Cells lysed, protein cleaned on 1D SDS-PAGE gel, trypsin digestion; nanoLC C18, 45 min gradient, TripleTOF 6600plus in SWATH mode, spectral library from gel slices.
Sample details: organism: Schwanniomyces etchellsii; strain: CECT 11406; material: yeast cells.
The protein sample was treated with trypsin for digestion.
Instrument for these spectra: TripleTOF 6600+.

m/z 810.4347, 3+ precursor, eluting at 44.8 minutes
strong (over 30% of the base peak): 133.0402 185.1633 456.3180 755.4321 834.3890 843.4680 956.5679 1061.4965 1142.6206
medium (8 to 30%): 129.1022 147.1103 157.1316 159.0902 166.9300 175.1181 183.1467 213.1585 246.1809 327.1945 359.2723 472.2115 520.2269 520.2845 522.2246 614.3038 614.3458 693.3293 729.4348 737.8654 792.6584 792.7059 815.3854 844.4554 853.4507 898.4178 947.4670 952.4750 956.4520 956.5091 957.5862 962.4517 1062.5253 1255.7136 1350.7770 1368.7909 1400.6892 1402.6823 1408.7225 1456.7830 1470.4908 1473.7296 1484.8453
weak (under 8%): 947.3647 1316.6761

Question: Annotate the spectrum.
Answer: y1 147.1103, y2 246.1809, y3 359.2723, y4 456.3180, y6 729.4348, y7 843.4680, y8 956.5679, y10 1142.6206, y11 1255.7136, y12 1368.7909, b2 213.1585, b6 614.3038, b8 834.3890, b9 947.4670, b10 1061.4965, b13 1402.6823, b14 1473.7296, y1-H2O 129.1022, y12-H2O 1350.7770, a2 185.1633, immonium W 159.0902

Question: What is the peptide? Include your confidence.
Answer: VLC(+57.02)GSPGYINLLDALNSWPLVK
Certainty: firm